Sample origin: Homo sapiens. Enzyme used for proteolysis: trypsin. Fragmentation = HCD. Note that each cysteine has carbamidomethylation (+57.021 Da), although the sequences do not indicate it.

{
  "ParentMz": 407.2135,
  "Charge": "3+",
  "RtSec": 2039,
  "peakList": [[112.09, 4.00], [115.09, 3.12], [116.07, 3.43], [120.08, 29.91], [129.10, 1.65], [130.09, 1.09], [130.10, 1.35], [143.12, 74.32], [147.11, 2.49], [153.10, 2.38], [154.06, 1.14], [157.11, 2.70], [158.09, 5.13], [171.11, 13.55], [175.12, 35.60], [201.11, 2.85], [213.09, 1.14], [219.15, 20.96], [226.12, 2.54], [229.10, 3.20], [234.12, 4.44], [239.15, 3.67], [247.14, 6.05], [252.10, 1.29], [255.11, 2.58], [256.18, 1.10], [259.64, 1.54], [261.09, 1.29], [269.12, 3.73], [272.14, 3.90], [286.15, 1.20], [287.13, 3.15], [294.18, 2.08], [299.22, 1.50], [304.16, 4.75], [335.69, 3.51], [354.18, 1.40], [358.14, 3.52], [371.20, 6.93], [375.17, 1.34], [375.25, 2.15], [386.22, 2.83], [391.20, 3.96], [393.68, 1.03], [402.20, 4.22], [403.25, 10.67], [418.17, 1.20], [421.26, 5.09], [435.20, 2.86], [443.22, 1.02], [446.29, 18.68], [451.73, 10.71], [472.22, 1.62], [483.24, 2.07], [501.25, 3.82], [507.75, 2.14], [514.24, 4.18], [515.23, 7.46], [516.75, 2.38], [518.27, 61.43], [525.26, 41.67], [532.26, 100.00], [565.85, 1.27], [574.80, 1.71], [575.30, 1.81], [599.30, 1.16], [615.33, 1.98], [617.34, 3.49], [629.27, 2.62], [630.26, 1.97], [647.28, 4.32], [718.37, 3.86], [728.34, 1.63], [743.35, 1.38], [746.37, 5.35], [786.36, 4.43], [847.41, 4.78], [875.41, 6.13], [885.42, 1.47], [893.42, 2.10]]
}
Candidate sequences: {"AVFVRDPMER": 0.99}
Modifications: none
Molecular formula: C53H86N16O15S
Calculated monoisotopic mass: 1218.6179 Da
Error: +0.6 ppm
Matched intensity: 81%
Cleavages seen: 9 of 9
Protein match: Carbohydrate sulfotransferase 9 (CHST9, Q7L1S5)
Position in protein: 276-285
Measured neutral mass: 1218.619 Da
Marked peaks:
ion	m/z
imm(R-NH3)	112.09
imm(F)	120.08
a2	143.12
b2-H2O	153.10
y1-H2O	157.11
y1-NH3	158.09
b2	171.11
y1	175.12
internal-PM-CO	201.11
internal-DP	213.09
internal-VF-CO	219.15
internal-PM	229.10
internal-VF	247.14
internal-VR	256.18
internal-ME	261.09
internal-RD	272.14
y2-H2O	286.15
y2-NH3	287.13
y2	304.16
b6-H2O 2+	335.69
internal-PME	358.14
internal-VRD	371.20
y6-NH3 2+	393.68
y6 2+	402.20
internal-FVR	403.25
y3-NH3	418.17
y3	435.20
y7-NH3 2+	443.22
y7 2+	451.73
y4-H2O	514.24
y4-NH3	515.23
y8-NH3 2+	516.75
internal-FVRD	518.27
y8 2+	525.26
y4	532.26
y9 2+	574.80
y9 2+ isotope	575.30
y5-H2O	629.27
y5-NH3	630.26
y5	647.28
y6-NH3	786.36
y7-NH3	885.42